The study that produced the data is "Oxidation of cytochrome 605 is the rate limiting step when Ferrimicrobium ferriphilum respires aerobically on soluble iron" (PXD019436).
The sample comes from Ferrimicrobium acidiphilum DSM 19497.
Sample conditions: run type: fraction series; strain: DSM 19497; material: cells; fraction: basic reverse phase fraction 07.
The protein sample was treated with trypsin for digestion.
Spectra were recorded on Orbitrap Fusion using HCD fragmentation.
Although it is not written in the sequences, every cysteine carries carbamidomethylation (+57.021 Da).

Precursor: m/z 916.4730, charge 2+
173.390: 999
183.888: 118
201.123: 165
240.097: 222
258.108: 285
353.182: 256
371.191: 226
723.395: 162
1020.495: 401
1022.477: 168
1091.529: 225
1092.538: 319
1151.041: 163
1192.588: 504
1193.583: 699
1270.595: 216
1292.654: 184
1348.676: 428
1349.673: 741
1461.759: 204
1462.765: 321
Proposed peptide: EQLLGVTASSVVSEDAAR
Confidence: 90%
Share of listed intensity explained: 58%
Backbone bonds with an ion: 6 of 17
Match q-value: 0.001
Source protein: CinA-like protein (cinA, A0A0D8FVT7)
Protein positions: 311-328
Species: Ferrimicrobium acidiphilum
Peak assignments:
173.390: 999 [n/a]
183.888: 118 [n/a]
201.123: 165 [int VT]
240.097: 222 [b2-H2O+]
258.108: 285 [b2+]
353.182: 256 [b3-H2O+]
371.191: 226 [b3+]
723.395: 162 [b7-H2O+]
1020.495: 401 [y10+]
1022.477: 168 [n/a]
1091.529: 225 [y11+]
1092.538: 319 [n/a]
1151.041: 163 [n/a]
1192.588: 504 [y12+]
1193.583: 699 [y12+ isotope]
1270.595: 216 [n/a]
1292.654: 184 [n/a]
1348.676: 428 [y14+]
1349.673: 741 [n/a]
1461.759: 204 [y15+]
1462.765: 321 [y15+ isotope]